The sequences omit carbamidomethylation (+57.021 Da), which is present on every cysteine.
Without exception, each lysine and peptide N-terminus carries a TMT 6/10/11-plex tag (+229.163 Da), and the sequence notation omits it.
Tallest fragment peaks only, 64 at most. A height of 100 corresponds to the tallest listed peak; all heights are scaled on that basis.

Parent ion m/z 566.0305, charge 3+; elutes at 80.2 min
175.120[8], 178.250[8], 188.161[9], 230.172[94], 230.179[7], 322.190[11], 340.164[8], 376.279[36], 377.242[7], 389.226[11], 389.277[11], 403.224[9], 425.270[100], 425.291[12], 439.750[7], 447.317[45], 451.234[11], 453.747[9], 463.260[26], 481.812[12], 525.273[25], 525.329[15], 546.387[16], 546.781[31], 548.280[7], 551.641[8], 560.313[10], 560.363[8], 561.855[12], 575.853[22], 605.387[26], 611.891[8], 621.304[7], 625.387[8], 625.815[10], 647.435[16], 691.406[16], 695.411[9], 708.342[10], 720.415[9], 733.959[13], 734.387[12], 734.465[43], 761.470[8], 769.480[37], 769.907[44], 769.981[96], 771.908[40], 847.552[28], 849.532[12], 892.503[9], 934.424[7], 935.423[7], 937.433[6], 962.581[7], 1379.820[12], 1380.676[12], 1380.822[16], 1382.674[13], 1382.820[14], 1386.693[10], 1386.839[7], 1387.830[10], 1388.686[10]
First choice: FKDISTVAK (99%)
Modifications: only the fixed ones | Calculated monoisotopic mass: 1695.0539 Da | Precursor error: +9.3 ppm | Bond coverage: 8 of 8 | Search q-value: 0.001 | Species: Desulfitobacterium hafniense | Measured neutral mass: 1695.070 Da | Residues the ladder does not order: none
Fragment matches:
175.120[8] "?", 178.250[8] "?", 188.161[9] "?", 230.172[94] "intact tag", 230.179[7] "?", 322.190[11] "?", 340.164[8] "?", 376.279[36] "y(1)", 377.242[7] "b(1)", 389.226[11] "?", 389.277[11] "?", 403.224[9] "?", 425.270[100] "b(3) 2+", 425.291[12] "?", 439.750[7] "?", 447.317[45] "y(2)", 451.234[11] "?", 453.747[9] "?", 463.260[26] "?", 481.812[12] "b(4) 2+", 525.273[25] "?", 525.329[15] "b(5) 2+", 546.387[16] "y(3)", 546.781[31] "?", 548.280[7] "?", 551.641[8] "?", 560.313[10] "?", 560.363[8] "?", 561.855[12] "?", 575.853[22] "b(6) 2+", 605.387[26] "?", 611.891[8] "?", 621.304[7] "?", 625.387[8] "b(7) 2+", 625.815[10] "?", 647.435[16] "y(4)", 691.406[16] "?", 695.411[9] "?", 708.342[10] "?", 720.415[9] "?", 733.959[13] "?", 734.387[12] "?", 734.465[43] "y(5)", 761.470[8] "?", 769.480[37] "?", 769.907[44] "?", 769.981[96] "?", 771.908[40] "?", 847.552[28] "y(6)", 849.532[12] "b(3)", 892.503[9] "?", 934.424[7] "?", 935.423[7] "?", 937.433[6] "?", 962.581[7] "y(7)", 1379.820[12] "?", 1380.676[12] "?", 1380.822[16] "?", 1382.674[13] "?", 1382.820[14] "?", 1386.693[10] "?", 1386.839[7] "?", 1387.830[10] "?", 1388.686[10] "?"

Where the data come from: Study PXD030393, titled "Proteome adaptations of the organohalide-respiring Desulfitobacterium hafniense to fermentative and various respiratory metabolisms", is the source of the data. The specimen is from Desulfitobacterium hafniense DCB-2. Recorded for this sample: strain: DCB-2; material: cells; extract: OFF-Gel peptide fraction; fraction: 11. Proteolysis: trypsin. Spectra from Orbitrap Fusion Lumos, fragmentation method HCD.